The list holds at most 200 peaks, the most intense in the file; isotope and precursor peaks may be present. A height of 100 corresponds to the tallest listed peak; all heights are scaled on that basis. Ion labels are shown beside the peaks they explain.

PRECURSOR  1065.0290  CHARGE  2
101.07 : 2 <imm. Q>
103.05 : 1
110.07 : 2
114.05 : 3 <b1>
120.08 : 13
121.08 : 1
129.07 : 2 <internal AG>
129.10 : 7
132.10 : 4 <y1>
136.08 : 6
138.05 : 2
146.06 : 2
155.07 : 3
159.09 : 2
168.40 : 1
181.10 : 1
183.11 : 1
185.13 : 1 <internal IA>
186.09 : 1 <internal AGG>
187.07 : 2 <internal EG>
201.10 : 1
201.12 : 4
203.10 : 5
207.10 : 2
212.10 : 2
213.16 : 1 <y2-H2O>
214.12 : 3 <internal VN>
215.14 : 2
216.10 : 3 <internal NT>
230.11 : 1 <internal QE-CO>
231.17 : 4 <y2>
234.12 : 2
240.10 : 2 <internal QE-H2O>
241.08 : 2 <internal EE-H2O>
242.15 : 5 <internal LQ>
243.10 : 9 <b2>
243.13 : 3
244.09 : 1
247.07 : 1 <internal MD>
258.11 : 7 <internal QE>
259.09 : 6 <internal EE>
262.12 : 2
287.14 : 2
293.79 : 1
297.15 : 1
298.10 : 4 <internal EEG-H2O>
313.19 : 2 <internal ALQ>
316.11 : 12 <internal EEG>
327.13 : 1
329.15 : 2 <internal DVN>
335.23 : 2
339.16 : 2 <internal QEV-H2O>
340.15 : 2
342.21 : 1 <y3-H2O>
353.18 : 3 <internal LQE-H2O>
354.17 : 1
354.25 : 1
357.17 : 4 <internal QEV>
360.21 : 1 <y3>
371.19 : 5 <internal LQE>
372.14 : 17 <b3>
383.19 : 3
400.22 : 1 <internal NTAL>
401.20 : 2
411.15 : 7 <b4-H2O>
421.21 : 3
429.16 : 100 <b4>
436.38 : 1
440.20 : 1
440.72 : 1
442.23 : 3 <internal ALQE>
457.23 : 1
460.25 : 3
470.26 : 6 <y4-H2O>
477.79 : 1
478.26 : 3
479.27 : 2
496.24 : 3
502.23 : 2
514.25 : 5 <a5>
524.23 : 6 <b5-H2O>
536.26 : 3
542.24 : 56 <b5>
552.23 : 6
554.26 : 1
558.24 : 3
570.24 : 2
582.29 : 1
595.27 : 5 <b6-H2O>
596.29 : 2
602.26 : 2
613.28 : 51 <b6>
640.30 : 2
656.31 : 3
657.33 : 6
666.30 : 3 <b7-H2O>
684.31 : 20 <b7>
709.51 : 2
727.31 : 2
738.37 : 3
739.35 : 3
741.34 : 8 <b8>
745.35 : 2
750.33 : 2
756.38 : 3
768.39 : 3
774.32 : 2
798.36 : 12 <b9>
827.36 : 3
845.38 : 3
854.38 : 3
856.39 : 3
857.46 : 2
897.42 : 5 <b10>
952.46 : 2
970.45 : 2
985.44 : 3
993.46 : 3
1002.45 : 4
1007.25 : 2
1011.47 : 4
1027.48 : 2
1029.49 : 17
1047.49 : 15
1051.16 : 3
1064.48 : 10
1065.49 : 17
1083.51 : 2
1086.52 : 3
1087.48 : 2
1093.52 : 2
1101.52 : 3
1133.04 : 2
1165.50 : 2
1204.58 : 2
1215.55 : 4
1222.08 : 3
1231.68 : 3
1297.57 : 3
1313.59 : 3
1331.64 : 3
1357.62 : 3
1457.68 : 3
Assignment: [Acetyl]-AEEGIAAGGVMDVNTALQEVL, probability 0.99
PTMs: acetylation on the N-terminus
Chemical formula: C90H149N23O34S
Precursor mass error: +3.6 ppm
Bonds covered: 13 of 20
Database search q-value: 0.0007
Protein match: Small ribosomal subunit protein eS12 (Rps12, P63323)
Organism: Mus musculus

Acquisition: The sample was obtained from Mus musculus. Sample preparation did not include digestion with a protease. Run on Q Exactive.